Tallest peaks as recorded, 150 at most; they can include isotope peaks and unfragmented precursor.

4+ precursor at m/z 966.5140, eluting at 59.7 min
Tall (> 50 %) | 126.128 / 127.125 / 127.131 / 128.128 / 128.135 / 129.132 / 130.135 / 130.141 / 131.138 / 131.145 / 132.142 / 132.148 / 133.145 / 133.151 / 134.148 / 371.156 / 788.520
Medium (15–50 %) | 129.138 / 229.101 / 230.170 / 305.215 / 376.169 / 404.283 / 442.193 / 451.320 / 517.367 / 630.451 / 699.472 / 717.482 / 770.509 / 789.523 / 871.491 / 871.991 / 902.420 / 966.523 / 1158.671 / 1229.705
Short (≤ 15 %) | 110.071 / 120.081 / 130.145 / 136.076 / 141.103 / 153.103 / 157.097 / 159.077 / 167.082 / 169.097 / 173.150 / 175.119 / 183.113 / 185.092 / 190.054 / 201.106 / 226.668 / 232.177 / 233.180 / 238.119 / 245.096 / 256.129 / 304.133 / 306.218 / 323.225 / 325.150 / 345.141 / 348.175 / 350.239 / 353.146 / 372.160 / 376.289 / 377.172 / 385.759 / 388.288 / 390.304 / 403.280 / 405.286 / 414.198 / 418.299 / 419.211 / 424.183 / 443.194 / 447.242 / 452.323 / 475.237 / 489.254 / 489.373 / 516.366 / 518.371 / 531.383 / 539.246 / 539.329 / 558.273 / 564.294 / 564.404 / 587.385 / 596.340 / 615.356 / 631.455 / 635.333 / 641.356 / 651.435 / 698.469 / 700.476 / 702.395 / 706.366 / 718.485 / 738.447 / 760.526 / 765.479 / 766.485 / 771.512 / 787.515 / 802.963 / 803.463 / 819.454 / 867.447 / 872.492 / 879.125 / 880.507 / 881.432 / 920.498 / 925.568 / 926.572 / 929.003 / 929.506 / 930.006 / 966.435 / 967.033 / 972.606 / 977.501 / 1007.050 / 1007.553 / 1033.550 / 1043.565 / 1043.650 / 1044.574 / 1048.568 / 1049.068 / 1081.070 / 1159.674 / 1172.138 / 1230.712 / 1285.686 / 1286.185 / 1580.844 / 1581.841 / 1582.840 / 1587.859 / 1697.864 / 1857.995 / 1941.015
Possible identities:
* (tmtpro)-VIISAPSADAPMFVM(ox)GVN(deam)HEK(tmtpro)YDNSLK(tmtpro) - low
* (tmtpro)-VIISAPSADAPM(ox)FVMGVN(deam)HEK(tmtpro)YDNSLK(tmtpro) - low
Neutral mass: 3862.027 Da
Ions assigned, taking the likeliest candidate:
* 110.071 = imm. H
* 120.081 = imm. F
* 126.128 = tag reporter
* 127.125 = tag reporter
* 127.131 = tag reporter
* 128.128 = tag reporter
* 128.135 = tag reporter
* 129.132 = tag reporter
* 129.138 = tag reporter
* 130.135 = tag reporter
* 130.141 = tag reporter
* 130.145 = tag reporter
* 131.138 = tag reporter
* 131.145 = tag reporter
* 132.142 = tag reporter
* 132.148 = tag reporter
* 133.145 = tag reporter
* 133.151 = tag reporter
* 134.148 = tag reporter
* 136.076 = imm. Y
* 141.103 = internal AP-CO
* 157.097 = internal GV
* 159.077 = internal SA
* 167.082 = internal PS-H2O
* 169.097 = internal AP
* 185.092 = internal PS
* 201.106 = internal PM-CO
* 229.101 = internal PM
* 238.119 = internal SAP-H2O
* 256.129 = internal SAP
* 304.133 = internal VM(ox)G
* 305.215 = intact tag
* 306.218 = intact tag 13C
* 345.141 = internal SADA
* 371.156 = internal PSAD
* 372.160 = internal PSAD 13C
* 376.169 = internal PMF
* 376.289 = a(1)+
* 377.172 = internal PMF 13C
* 404.283 = b(1)+
* 405.286 = b(1)+ 13C
* 442.193 = internal PSADA
* 443.194 = internal PSADA 13C
* 451.320 = y(1)+
* 452.323 = y(1)+ 13C
* 475.237 = internal PMFV
* 489.373 = a(2)+
* 517.367 = b(2)+
* 518.371 = b(2)+ 13C
* 539.246 = internal PSADAP
* 564.404 = y(2)+
* 630.451 = b(3)+
* 631.455 = b(3)+ 13C
* 651.435 = y(3)+
* 699.472 = b(4)-H2O+
* 700.476 = b(4)-H2O+ 13C
* 717.482 = b(4)+
* 718.485 = b(4)+ 13C
* 760.526 = a(5)+
* 765.479 = y(4)+
* 766.485 = y(4)+ 13C
* 770.509 = b(5)-H2O+
* 771.512 = b(5)-H2O+ 13C
* 788.520 = b(5)+
* 789.523 = b(5)+ 13C
* 802.963 = y(8)++
* 803.463 = y(8)++ 13C
* 871.491 = y(9)++
* 871.991 = y(9)++ 13C
* 872.492 = y(9)++ 13C2
* 880.507 = y(5)+
* 920.498 = y(10)-NH3++
* 929.003 = y(10)++
* 929.506 = y(10)++ 13C
* 930.006 = y(10)++ 13C2
* 966.523 = parent++++
* 972.606 = b(7)+
* 1007.050 = y(12)++
* 1007.553 = y(12)++ 13C
* 1043.565 = y(6)+
* 1043.650 = b(8)+
* 1044.574 = y(6)+ 13C
* 1158.671 = b(9)+
* 1159.674 = b(9)+ 13C
* 1229.705 = b(10)+
* 1230.712 = b(10)+ 13C
* 1697.864 = b(26)-H2O++

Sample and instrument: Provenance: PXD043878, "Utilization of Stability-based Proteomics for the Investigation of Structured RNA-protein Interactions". The sample was sourced from Homo sapiens. Experimental condition: strain: LNCaP; material: nuclear lysate. Digestion protease: trypsin. Mass spectrometer: Orbitrap Exploris 480. Fragmentation method: HCD.